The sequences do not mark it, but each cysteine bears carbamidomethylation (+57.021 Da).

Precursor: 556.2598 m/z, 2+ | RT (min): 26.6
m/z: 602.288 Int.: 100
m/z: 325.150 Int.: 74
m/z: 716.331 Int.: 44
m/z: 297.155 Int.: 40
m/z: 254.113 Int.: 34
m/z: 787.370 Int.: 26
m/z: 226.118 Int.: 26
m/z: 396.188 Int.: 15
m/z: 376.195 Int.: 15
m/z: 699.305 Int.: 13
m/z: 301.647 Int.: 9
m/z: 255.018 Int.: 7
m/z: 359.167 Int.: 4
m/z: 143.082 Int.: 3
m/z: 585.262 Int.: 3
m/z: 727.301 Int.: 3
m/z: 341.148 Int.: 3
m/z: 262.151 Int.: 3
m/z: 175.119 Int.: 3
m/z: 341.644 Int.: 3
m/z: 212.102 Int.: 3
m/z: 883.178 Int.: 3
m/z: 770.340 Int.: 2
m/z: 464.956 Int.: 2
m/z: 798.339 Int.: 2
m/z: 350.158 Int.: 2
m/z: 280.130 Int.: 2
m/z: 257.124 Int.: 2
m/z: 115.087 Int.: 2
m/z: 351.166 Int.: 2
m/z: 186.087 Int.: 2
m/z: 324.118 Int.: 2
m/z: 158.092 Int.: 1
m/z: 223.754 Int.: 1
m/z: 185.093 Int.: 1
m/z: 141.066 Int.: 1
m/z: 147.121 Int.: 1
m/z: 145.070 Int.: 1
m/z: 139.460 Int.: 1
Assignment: (-17.03)-QAAAANPENSR [99%]
PTMs: cyclisation to pyroglutamate on the N-terminus | Theoretical neutral mass: 1110.5054 Da | Intensity explained: 93% | Bond coverage: 7 of 10 | Protein match: Glial cell line-derived neurotrophic factor (GDNF, P39905) | Residues: 94-104 | Species: Homo sapiens
Fragment annotation:
ion	m/z
int(AA-CO)	115.087
int(AA)	143.082
y1-NH3+	158.092
y1+	175.119
int(AN)	186.087
int(NP)	212.102
a3+	226.118
b3+	254.113
int(AAN)	257.124
y2+	262.151
a4+	297.155
y5++	301.647
b4+	325.150
int(NPE)	341.148
y6-NH3++	350.158
y3-NH3+	359.167
y3+	376.195
b5+	396.188
y5-NH3+	585.262
y5+	602.288
y6-NH3+	699.305
y6+	716.331
y7-NH3+	770.340
y7+	787.370

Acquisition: The sample was obtained from Homo sapiens. The protease used was trypsin. Fragment ions were generated by HCD.